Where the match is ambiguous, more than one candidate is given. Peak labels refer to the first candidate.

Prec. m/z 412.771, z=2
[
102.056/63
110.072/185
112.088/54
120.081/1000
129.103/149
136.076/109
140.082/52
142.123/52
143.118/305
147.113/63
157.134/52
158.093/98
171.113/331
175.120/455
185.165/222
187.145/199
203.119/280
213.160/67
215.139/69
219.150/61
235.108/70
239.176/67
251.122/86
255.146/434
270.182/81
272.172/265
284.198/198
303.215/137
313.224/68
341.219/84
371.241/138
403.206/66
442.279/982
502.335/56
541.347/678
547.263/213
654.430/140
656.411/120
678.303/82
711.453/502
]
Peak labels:
mz,ion
175.120,y1
272.172,y2
371.241,y3
442.279,y4
541.347,y5
654.430,y6
711.453,y7
171.113,b2
284.198,b3
158.093,y1-NH3
255.146,y2-NH3
143.118,a2
185.165,int. LV-CO
213.160,int. LV
270.182,int. GLV
341.219,int. GLVA
112.088,Imm-R-NH3
Best candidate: LGLVAVPR
How sure: high
Modified residues: none; Molecular formula: C38H69N11O9; Calculated monoisotopic mass: 823.5280 Da; Cleavages seen: 7 of 7; Source protein: Large ribosomal subunit protein bL27m (mrp7, Q1K730); Residues: 164-171; Species: Neurospora crassa

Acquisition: Sample species: Neurospora crassa. The proteins underwent trypsin digestion. The mass spectrometer used for acquisition was Q Exactive.